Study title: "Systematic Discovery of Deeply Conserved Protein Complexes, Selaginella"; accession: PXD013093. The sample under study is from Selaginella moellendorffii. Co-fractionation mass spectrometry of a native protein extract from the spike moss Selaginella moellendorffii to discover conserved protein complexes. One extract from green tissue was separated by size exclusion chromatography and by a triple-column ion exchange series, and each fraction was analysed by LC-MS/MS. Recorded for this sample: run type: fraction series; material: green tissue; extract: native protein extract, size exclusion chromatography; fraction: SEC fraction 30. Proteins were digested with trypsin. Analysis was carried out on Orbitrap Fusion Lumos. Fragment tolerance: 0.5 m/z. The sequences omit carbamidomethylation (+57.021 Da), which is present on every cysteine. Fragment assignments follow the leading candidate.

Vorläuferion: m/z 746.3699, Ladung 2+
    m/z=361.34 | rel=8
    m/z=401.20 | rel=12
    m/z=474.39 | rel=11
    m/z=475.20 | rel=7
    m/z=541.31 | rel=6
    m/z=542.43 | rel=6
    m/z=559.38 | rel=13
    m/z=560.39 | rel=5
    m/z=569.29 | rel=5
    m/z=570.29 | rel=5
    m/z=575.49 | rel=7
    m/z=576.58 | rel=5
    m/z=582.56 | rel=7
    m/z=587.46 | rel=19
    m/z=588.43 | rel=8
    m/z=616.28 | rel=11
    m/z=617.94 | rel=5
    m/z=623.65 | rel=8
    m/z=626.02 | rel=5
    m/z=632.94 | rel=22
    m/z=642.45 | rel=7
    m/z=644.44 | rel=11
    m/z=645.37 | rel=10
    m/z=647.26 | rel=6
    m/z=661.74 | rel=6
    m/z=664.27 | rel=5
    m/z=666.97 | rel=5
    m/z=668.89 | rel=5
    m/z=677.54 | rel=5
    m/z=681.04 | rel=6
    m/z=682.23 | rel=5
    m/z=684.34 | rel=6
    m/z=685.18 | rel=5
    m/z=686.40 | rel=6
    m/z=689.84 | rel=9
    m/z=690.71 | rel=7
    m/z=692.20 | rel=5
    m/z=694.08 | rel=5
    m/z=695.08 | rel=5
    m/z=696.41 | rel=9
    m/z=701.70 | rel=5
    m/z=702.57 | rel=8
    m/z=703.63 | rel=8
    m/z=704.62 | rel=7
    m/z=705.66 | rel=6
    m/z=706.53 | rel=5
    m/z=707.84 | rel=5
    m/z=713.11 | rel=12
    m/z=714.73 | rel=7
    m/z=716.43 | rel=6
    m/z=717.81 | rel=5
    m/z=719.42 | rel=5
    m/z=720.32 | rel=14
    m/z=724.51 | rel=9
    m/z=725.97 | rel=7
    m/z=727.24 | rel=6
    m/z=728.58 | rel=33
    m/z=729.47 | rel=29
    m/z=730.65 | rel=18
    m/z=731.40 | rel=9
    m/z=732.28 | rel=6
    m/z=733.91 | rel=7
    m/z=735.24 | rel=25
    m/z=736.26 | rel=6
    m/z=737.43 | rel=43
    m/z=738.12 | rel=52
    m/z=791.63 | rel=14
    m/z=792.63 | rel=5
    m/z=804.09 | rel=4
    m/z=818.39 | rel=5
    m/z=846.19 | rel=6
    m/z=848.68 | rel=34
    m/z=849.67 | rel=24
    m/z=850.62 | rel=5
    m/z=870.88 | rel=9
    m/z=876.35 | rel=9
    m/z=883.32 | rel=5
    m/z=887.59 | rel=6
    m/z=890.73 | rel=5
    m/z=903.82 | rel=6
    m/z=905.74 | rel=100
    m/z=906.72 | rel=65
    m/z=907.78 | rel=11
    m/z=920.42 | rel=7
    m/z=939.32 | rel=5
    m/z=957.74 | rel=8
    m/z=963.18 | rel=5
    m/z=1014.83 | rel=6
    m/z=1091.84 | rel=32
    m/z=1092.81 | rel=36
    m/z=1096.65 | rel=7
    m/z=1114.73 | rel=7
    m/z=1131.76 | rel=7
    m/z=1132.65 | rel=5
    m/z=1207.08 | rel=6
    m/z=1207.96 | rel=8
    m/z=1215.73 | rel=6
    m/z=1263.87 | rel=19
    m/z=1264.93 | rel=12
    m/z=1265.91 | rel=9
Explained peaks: 361.34: y3 +TLK | 474.39: y4 +L | 575.49: y5 +T | 791.63: y7 +SE | 848.68: y8 +G | 905.74: y9 +G | 1091.84: y10 +W | 1263.87: y12 +GD | 401.20: b4 | 587.46: b5 +W | 644.44: b6 +G | 1131.76: b11 | 887.59: y9-H2O | 623.65: y12-H2O++ | 559.38: a5 | 737.43: parent-H2O++ | 588.43: b5 isotope | 792.63: y7 isotope | 906.72: y9 isotope | 1132.65: b11 isotope | 1264.93: y12 isotope
Candidates: {"IDGDWGGSETLTLK": 0.99}
Chemical formula: C65H102N16O24
Calculated mass: 1490.7253 Da
Precursor error: -0.0 ppm
Share of listed intensity explained: 38%
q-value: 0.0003
Observed mass: 1490.725 Da
Order not fixed by the main ion series: I1-D2, G3-D4, S8-E9, T12-K14